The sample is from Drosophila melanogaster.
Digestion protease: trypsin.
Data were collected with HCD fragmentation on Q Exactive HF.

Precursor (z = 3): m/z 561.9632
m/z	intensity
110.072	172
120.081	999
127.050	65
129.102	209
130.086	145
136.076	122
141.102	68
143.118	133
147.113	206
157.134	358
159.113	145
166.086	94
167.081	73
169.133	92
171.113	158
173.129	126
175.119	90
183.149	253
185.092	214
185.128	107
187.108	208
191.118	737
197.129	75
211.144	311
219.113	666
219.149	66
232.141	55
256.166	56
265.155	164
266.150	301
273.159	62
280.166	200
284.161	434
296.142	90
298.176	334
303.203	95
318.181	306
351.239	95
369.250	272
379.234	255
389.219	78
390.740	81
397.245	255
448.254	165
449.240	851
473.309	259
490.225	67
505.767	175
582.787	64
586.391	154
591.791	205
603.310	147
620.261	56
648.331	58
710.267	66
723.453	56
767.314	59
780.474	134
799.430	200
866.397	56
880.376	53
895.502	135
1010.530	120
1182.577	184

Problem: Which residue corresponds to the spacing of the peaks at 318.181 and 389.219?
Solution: For a gap of 71.038, the match is alanine (A), with residue mass 71.037.

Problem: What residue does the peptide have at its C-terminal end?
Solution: Lysine, K.

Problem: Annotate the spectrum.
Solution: 110.07: H immonium | 120.08: F immonium | 129.10: y1-H2O+ | 130.09: y1-NH3+ | 143.12: internal VA-CO | 147.11: y1+ | 157.13: internal AI-CO | 171.11: internal VA | 185.13: internal AI | 191.12: a2+ | 219.11: b2+ | 303.20: y3+ | 318.18: b3+ | 389.22: b4+ | 390.74: y8++ | 448.25: y9++ | 473.31: y5+ | 505.77: y10++ | 582.79: y12-H2O++ | 586.39: y6+ | 591.79: y12++ | 648.33: y13++ | 723.45: y7+ | 780.47: y8+ | 895.50: y9+ | 1010.53: y10+ | 1182.58: y12+

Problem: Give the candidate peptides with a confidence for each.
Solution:
  AFVAIGDN(deam)N(deam)GHIGLGVK [almost certain, 99%]

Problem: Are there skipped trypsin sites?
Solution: It has none.